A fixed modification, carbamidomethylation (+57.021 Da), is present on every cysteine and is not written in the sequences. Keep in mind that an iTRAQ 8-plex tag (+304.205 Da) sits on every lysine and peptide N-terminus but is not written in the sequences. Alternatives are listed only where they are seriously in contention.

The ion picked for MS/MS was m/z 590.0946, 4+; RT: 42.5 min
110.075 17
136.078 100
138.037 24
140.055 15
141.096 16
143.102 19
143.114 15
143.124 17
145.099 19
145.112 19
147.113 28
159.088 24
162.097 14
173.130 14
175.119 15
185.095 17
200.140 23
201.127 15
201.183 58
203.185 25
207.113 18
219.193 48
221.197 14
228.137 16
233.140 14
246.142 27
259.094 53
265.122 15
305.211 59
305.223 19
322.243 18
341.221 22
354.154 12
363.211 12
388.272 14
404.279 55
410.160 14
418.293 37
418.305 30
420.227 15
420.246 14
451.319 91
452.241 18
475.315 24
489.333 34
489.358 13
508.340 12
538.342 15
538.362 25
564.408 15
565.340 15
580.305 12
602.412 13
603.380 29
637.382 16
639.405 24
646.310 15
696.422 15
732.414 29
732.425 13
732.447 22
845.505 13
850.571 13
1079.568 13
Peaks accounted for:
136.078  imm. Y
305.211  intact tag
404.279  b1
451.319  y1
475.315  b2
603.380  b3
639.405  y3
732.414  b4
845.505  b5
Best hit: VAQELATGLGYTPLSTK
Posterior probability: 90%
Modifications: only the fixed ones | Chemical formula: C92[13C]14H177N25[15N]2O32 | Theoretical neutral mass: 2356.3463 Da | Precursor mass error: +1.3 ppm | Intensity explained: 28% | Protein: CS domain-containing protein (Ahy_Scaffold1g107405, A0A444WVV2) | Taxon: Arachis hypogaea | Precursor neutral mass: 2356.349 Da

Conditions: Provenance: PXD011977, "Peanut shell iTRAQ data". The biological source of the sample is Arachis hypogaea. Sample details: run type: fraction series; material: shell; extract: high-pH reversed-phase peptide fraction; itraq channels: mixed treatment conditions. Enzyme used for proteolysis: trypsin. Acquisition instrument: TripleTOF 5600.